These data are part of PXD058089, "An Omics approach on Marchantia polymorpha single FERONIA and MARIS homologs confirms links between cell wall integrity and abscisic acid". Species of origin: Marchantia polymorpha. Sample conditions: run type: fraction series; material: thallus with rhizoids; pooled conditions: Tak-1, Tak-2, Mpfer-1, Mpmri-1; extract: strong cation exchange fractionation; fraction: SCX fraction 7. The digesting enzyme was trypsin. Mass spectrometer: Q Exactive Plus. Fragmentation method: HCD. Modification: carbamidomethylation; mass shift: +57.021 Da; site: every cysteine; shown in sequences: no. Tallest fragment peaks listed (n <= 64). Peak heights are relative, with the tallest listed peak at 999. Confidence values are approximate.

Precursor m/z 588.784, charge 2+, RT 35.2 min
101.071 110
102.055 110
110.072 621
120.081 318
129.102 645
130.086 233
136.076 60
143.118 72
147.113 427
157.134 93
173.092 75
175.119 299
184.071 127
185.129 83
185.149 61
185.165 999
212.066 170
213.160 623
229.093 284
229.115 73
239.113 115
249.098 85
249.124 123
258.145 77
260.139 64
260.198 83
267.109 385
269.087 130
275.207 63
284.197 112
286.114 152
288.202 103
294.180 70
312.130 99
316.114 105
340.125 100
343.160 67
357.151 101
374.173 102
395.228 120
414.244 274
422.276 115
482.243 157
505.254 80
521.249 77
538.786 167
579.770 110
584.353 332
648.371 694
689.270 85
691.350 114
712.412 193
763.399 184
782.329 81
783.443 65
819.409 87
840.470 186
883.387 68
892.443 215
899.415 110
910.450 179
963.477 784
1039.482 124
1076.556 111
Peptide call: HETAN(+0.98)IDTFK 0.85
Elemental formula: C51H77N13O19
Calculated monoisotopic mass: 1175.5459 Da
Explained intensity: 32%
Backbone bonds with an ion: 5 of 9
Assigned peaks: 102.055 -> immonium E, 110.072 -> immonium H, 120.081 -> immonium F, 129.102 -> y1-H2O, 130.086 -> y1-NH3, 147.113 -> y1, 239.113 -> a2, 249.098 -> b2-H2O, 267.109 -> b2, 294.180 -> y2, 395.228 -> y3, 579.770 -> precursor-H2O^2, 782.329 -> b7, 883.387 -> b8, 892.443 -> y8-H2O, 910.450 -> y8, 1039.482 -> y9